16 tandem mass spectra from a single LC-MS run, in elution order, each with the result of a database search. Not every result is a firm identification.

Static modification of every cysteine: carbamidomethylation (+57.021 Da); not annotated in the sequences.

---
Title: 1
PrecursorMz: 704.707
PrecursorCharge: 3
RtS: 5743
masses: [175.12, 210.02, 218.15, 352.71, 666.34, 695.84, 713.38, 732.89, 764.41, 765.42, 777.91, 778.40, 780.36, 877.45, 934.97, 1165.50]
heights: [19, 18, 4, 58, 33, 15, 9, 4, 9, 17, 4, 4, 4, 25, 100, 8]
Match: IKDAQEAGEVIHDPLYRR with an M+2 precursor
Probability: 90%
Close rivals: none
Elemental formula: C92H148N28O29; Matched intensity: 75%; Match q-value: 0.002; From protein: DNA translocase FtsK (ftsK, Q88FS8); Position in protein: 581-598; Order taken from the database: A4-Q5, A7-D13, P14-R17
Fragment ions: 175.12 -> y1+ | 352.71 -> y5++ | 666.34 -> y17+++ | 713.38 -> y12++ | 777.91 -> y13++ | 877.45 -> y15++ | 934.97 -> y16++

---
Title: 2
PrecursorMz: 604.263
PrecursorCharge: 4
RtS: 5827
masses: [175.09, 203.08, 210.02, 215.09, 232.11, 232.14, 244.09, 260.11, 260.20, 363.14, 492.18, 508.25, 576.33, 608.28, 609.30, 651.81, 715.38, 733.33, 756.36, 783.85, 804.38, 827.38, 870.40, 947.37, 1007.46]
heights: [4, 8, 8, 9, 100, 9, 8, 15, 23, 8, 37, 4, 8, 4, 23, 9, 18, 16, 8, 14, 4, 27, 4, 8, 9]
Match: CVEGADQSTYSHAHNFTFEGR with an M+1 precursor
Probability: 99%
Close rivals: none
Elemental formula: C102H145N31O36S; Matched intensity: 65%; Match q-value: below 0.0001; From protein: Uncharacterized protein (PP_5658, A0A140FWK7); Position in protein: 63-83; Order taken from the database: C1-V2, E3-Q7, H12-A13, F18-E19, G20-R21
Fragment ions: 232.11 -> a2+ | 232.14 -> y2+ | 244.09 -> int(DQ) | 260.11 -> b2+ | 508.25 -> y4+ | 608.28 -> y10++ | 609.30 -> y5+ | 651.81 -> y11++ | 733.33 -> y12++ | 756.36 -> y6+ | 783.85 -> y13++ | 827.38 -> y14++ | 870.40 -> y7+ | 1007.46 -> y8+

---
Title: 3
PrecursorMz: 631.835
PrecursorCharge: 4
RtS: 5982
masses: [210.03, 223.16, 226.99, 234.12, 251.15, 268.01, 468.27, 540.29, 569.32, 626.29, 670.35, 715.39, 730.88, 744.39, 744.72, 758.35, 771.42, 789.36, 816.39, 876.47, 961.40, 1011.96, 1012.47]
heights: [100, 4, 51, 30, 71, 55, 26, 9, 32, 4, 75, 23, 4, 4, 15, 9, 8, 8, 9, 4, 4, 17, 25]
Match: KYPQVLDRVHGVTEETTTGVHR with an M+2 precursor
Probability: 60%
Close rivals: none
Fragment ions: 468.27 -> y4+ | 569.32 -> y5+ | 744.39 -> y20+++ | 771.42 -> y7+ | 876.47 -> b15++ | 1012.47 -> y9-NH3+

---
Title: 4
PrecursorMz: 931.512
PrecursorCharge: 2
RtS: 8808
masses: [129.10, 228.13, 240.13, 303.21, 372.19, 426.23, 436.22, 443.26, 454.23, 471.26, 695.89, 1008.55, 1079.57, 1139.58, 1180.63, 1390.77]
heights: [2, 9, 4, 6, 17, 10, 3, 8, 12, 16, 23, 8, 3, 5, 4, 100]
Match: GSLNVPLTAGYSVAIDRK with an M+1 precursor
Probability: 90%
Close rivals: none
Elemental formula: C82H137N23O26; Matched intensity: 91%; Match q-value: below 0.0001; From protein: Membrane-bound lytic murein transglycosylase A (PP_4971, Q88D56); Position in protein: 296-313; Order taken from the database: G1-N4, P6-L7, T8-A9, G10-D16, R17-K18
Fragment ions: 129.10 -> y1-H2O+ | 228.13 -> int(LN) | 240.13 -> b3-H2O+ | 303.21 -> y2+ | 372.19 -> b4+ | 443.26 -> a5+ | 454.23 -> b5-NH3+ | 471.26 -> b5+ | 695.89 -> y13++ | 1008.55 -> y9+ | 1180.63 -> y11+ | 1390.77 -> y13+

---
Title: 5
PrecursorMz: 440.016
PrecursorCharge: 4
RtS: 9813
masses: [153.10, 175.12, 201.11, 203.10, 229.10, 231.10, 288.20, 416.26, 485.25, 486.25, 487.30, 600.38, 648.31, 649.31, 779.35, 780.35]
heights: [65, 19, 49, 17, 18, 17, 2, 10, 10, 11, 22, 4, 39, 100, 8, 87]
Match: TELTLKPGTLTLAQLR with an M+2 precursor
Probability: 90%
Close rivals: none
Elemental formula: C78H139N21O24; Matched intensity: 19%; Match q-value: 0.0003; From protein: Histidine ammonia-lyase (hutH, Q88CZ7); Position in protein: 2-17; Order taken from the database: T1-E2, L3-T11
Fragment ions: 175.12 -> y1+ | 203.10 -> a2+ | 231.10 -> b2+ | 288.20 -> y2+ | 416.26 -> y3+ | 487.30 -> y4+ | 600.38 -> y5+

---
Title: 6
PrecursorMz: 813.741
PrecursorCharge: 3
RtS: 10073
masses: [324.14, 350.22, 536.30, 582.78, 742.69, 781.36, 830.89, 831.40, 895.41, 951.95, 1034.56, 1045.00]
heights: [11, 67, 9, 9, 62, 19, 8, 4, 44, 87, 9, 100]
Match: VLHWIEVGQPDADRLTWCSR with an M+1 precursor
Probability: 90%
Close rivals: none
Elemental formula: C108H164N32O31S; Matched intensity: 97%; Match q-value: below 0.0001; From protein: YaeQ family protein (PP_1476, Q88MU2); Position in protein: 78-97; Order taken from the database: V1-L2, G8-D11, A12-R20
Fragment ions: 324.14 -> int(HW) | 350.22 -> b3+ | 536.30 -> b4+ | 582.78 -> y9++ | 742.69 -> y18+++ | 781.36 -> y13++ | 830.89 -> y14++ | 895.41 -> y15++ | 951.95 -> y16++ | 1045.00 -> y17++

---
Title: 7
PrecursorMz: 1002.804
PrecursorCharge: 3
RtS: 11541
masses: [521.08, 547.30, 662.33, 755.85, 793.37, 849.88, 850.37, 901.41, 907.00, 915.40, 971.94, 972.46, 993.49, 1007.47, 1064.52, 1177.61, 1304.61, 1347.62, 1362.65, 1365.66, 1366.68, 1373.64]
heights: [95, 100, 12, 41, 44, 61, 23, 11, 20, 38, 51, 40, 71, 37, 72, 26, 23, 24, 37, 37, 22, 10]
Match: GAALSAAGMDRVTGDHMGMLATVMN[Deamidated]GLAMR
Probability: 90%
Close rivals: none
Elemental formula: C122H208N38O40S5; Matched intensity: 70%; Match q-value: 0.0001; From protein: Uridylate kinase (pyrH, Q88MH8); Position in protein: 66-95; Order taken from the database: G1-L4, S5-D15, T22-V23, G26-R30
Fragment ions: 547.30 -> y5+ | 662.33 -> y6+ | 755.85 -> b16++ | 793.37 -> y7+ | 849.88 -> b18++ | 915.40 -> b19++ | 971.94 -> b20++ | 993.49 -> y9+ | 1007.47 -> b21++ | 1064.52 -> y10+ | 1177.61 -> y11+ | 1347.62 -> y26++ | 1365.66 -> y13+ | 1373.64 -> b15+

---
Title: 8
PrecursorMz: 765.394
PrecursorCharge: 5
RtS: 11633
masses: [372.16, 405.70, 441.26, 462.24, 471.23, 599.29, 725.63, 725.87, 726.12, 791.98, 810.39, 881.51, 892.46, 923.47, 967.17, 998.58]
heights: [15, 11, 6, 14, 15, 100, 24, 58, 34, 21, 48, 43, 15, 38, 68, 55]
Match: SHFVQPNLPQFNDDGGDENKPFLVKPDSLLVNLK with an M+1 precursor
Probability: 40%
Close rivals: SHFVQPNLPQFNDDGGDEN[Deamidated]KPFLVKPDSLLVNLK, probability 10%; SHFVQPNLPQFN[Deamidated]DDGGDENKPFLVKPDSLLVNLK, probability 10%
The 1 Da shift has two readings: isotope or deamidation.
Fragment ions (top candidate): 372.16 -> b3+ | 405.70 -> b7++ | 462.24 -> b8++ | 471.23 -> b4+ | 599.29 -> b5+ | 791.98 -> y14++ | 810.39 -> b7+ | 923.47 -> b8+ | 967.17 -> y26+++ | 998.58 -> y9+

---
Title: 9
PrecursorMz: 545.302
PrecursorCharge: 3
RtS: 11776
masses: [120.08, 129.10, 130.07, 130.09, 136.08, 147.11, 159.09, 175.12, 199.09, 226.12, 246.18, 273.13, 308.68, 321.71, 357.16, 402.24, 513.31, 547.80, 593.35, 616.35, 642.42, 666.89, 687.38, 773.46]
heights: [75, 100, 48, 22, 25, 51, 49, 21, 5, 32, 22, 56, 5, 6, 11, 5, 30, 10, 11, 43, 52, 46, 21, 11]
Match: NWFNGLKMPSIVVK with an M+1 precursor
Probability: 90%
Close rivals: none
Elemental formula: C77H121N19O18S; Matched intensity: 66%; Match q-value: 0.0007; From protein: Carboxynorspermidine/carboxyspermidine decarboxylase (nspC, Q88IS0); Position in protein: 330-343; Order taken from the database: N1-W2, N4-K7, P9-V12
Fragment ions: 120.08 -> imm(F) | 129.10 -> y1-H2O+ | 130.09 -> y1-NH3+ | 147.11 -> y1+ | 159.09 -> imm(W) | 246.18 -> y2+ | 273.13 -> a2+ | 321.71 -> y6++ | 593.35 -> y11++ | 642.42 -> y6+ | 666.89 -> y12++ | 773.46 -> y7+

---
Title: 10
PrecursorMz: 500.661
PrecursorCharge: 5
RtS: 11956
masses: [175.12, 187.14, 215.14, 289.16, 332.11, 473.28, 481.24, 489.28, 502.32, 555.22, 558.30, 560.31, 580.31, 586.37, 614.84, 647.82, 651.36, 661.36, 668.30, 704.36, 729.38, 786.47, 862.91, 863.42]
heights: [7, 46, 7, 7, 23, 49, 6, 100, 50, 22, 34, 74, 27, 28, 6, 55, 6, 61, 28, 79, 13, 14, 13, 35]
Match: TLHEVVSGERDALMADITASLNR with an M+1 precursor
Probability: 99%
Close rivals: none
Elemental formula: C104H176N32O37S; Matched intensity: 65%; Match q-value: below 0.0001; From protein: Protein HflC (hflC, Q88DD6); Position in protein: 131-153; Order taken from the database: T1-L2, H3-E4, V6-A12, M14-D16, S20-L21
Fragment ions: 175.12 -> y1+ | 187.14 -> a2+ | 215.14 -> b2+ | 289.16 -> y2+ | 481.24 -> b4+ | 489.28 -> y4+ | 560.31 -> y5+ | 580.31 -> b5+ | 647.82 -> b12++ | 661.36 -> y6+ | 704.36 -> b13++ | 862.91 -> b16++ | 863.42 -> b16++ M+1

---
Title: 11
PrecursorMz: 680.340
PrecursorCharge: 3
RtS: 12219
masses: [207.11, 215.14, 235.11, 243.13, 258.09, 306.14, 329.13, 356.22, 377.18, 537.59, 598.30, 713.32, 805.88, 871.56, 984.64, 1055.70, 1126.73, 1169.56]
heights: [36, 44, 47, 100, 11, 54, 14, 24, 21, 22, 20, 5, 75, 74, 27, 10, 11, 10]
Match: LELAPCAIDDLLDHAQSR with an M+2 precursor
Probability: 90%
Close rivals: none
Elemental formula: C86H141N25O30S; Matched intensity: 50%; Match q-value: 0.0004; From protein: histidine kinase (kinB, Q88RJ7); Position in protein: 445-462; Order taken from the database: L1-E2, P5-I8, D9-L12, H14-R18
Fragment ions: 215.14 -> a2+ | 243.13 -> b2+ | 258.09 -> int(PC) | 329.13 -> int(APC) | 356.22 -> b3+ | 598.30 -> y5+ | 713.32 -> y6+ | 805.88 -> y14++ | 1169.56 -> y10+

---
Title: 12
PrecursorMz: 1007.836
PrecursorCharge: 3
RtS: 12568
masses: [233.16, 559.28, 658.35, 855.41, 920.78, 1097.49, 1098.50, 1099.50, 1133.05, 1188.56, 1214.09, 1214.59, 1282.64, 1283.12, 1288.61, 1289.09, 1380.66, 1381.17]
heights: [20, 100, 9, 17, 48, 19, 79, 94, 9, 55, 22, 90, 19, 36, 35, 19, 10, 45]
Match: LFPVHYLAYAMWEGKDEALQVPSAER with an M+1 precursor
Probability: 60%
Close rivals: none
Fragment ions: 233.16 -> a2+ | 559.28 -> y5+ | 658.35 -> y6+ | 920.78 -> y24+++ | 1214.09 -> y21++ | 1214.59 -> y11+ | 1380.66 -> y24++ | 1381.17 -> y24++ M+1

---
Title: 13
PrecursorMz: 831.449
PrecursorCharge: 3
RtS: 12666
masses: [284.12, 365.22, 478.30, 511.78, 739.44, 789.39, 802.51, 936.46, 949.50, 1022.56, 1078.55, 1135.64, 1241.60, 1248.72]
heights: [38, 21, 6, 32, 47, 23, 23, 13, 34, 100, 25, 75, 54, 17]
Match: IINREIPADIIYEDDQILAFK with an M+3 precursor
Probability: 90%
Close rivals: none
Elemental formula: C114H181N27O35; Matched intensity: 88%; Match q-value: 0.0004; From protein: Aminoacyl-adenylate hydrolase/purine nucleoside phosphoramidase (hinT, Q88QR0); Position in protein: 8-28; Order taken from the database: I1-I6, P7-D9, D14-I17, A19-K21
Fragment ions: 284.12 -> int(PAD) | 365.22 -> y3+ | 478.30 -> y4+ | 511.78 -> b9++ | 739.44 -> b6+ | 949.50 -> y8+ | 1022.56 -> b9+ | 1078.55 -> y9+ | 1135.64 -> b10+ | 1241.60 -> y10+ | 1248.72 -> b11+

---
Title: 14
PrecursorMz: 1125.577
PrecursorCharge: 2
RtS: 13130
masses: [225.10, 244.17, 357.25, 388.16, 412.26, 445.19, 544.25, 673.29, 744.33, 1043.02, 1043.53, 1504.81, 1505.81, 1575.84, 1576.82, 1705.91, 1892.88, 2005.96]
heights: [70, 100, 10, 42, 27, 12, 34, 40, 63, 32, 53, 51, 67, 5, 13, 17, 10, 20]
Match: SHYGVEAPEAAFDSAVLFLPK with an M+2 precursor
Probability: 90%
Close rivals: none
Elemental formula: C105H154N24O31; Matched intensity: 74%; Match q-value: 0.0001; From protein: Ribosomal RNA small subunit methyltransferase C (rsmC, Q88PT7); Position in protein: 57-77; Order taken from the database: S1-H2, P8-F18, P20-K21
Fragment ions: 225.10 -> b2+ | 244.17 -> y2+ | 357.25 -> y3+ | 388.16 -> b3+ | 445.19 -> b4+ | 544.25 -> b5+ | 673.29 -> b6+ | 744.33 -> b7+ | 1504.81 -> y14+ | 1505.81 -> y14+ M+1 | 1575.84 -> y15+

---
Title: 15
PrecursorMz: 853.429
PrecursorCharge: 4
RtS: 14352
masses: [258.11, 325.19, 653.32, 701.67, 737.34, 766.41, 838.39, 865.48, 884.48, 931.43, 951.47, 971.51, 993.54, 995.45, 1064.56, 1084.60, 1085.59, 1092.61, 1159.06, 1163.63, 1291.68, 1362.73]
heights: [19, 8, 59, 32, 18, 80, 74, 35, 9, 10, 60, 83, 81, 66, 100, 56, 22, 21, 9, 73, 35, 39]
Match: CHFHVHIPSDPEFSSLNLGAAVQVLSYEVR with an M+2 precursor
Probability: 85%
Close rivals: none
Elemental formula: C153H230N42O45S; Matched intensity: 41%; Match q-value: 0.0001; From protein: tRNA (cytidine/uridine-2'-O-)-methyltransferase TrmJ (trmJ, A0A2C5W9A1); Position in protein: 129-158; Order taken from the database: C1-I7, P8-L18, G19-A20, S26-R30
Fragment ions: 653.32 -> y5+ | 766.41 -> y6+ | 865.48 -> y7+ | 931.43 -> b7+ | 993.54 -> y8+ | 1092.61 -> y9+ | 1159.06 -> b21++ | 1163.63 -> y10+ | 1291.68 -> y12+

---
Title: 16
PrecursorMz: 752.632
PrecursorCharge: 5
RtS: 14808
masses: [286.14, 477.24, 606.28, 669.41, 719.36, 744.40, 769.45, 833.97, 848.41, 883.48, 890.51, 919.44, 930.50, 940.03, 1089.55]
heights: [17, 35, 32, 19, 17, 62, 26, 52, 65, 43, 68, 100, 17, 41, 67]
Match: LGHNVFIVIEKESEVALVIEEAAELKVKPQVGLR with an M+2 precursor
Probability: 60%
Close rivals: none
Fragment ions: 669.41 -> y6+ | 769.45 -> y14++ | 833.97 -> y15++ | 883.48 -> b16++ | 890.51 -> y16++ | 940.03 -> b17++

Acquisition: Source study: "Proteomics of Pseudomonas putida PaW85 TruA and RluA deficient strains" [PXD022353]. The sample comes from Pseudomonas putida KT2440. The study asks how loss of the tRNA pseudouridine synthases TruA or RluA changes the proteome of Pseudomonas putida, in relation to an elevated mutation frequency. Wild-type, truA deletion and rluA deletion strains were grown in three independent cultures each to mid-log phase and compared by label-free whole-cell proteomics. Conditions of this sample: strain: PaW85 (KT2440 isogenic); material: whole cells; genotype: wild type; medium: M9 glucose + casamino acids; time: mid-log phase. Protease used: trypsin. Spectra from LTQ Orbitrap XL.